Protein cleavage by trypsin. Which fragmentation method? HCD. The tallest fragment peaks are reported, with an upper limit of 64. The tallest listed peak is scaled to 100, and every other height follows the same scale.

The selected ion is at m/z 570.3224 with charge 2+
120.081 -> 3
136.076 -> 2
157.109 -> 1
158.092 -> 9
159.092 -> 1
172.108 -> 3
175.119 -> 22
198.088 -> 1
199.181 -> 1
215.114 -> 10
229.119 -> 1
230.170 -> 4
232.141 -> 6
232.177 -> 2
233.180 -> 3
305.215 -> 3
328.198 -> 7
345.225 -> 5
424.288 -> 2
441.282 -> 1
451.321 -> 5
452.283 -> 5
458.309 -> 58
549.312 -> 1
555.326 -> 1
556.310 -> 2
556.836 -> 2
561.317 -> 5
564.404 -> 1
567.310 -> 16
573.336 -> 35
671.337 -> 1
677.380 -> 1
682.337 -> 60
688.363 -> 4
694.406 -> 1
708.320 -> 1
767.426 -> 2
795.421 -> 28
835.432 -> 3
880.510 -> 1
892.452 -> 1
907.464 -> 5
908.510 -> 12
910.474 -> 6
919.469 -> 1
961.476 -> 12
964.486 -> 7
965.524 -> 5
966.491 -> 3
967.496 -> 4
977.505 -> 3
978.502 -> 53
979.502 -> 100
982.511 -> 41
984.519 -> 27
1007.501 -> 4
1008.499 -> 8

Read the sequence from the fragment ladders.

The precursor's neutral mass is 1138.630 Da, given m/z 570.3224 and charge 2+.

In the y series, reading runs from the C-terminus and begins at water plus a proton (19.018):
y1 175.119: +156.101 = R
y2 232.141: +57.022 = G
y3 345.225: +113.084 = L/I
y4 458.309: +113.084 = L/I
y5 573.336: +115.027 = D
y6 688.363: +115.027 = tentatively D
Subtracting the last y ion from MH+: 451.27 = F with the terminal +304.21

b ions, from the N-terminus, starting at a proton (1.007):
b1 452.283: +451.276 = F with the terminal +304.21
b2 567.310: +115.027 = tentatively D
b3 682.337: +115.027 = D
b4 795.421: +113.084 = L/I
b5 908.510: +113.089 = L/I
b6 965.524: +57.014 = G
Mass difference, last b ion to MH+ minus H2O: 156.10 = R

These singly charged ions give only part of the sequence: (tmtpro)-F[115.027]DLLGR. L = Leu or Ile.

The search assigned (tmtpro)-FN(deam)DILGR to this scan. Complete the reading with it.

N(deam) accounts for the 115.027 gap (calc. 115.027).
The peptide's calculated mass is 1138.631 Da.

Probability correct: 99%
Fragment annotation: imm F (120.081) | y1-H2O (157.109) | y1-NH3 (158.092) | y1 (175.119) | y2-NH3 (215.114) | int. DI (229.119) | y2 (232.141) | cleaved tag (305.215) | y3-NH3 (328.198) | y3 (345.225) | a1 (424.288) | y4-NH3 (441.282) | b1 (452.283) | y4 (458.309) | y5-H2O (555.326) | y5-NH3 (556.310) | precursor-H2O++ (561.317) | b2 (567.310) | y5 (573.336) | y6-NH3 (671.337) | b3 (682.337) | y6 (688.363) | a4 (767.426) | b4 (795.421) | a5 (880.510) | b5 (908.510) | b6 (965.524)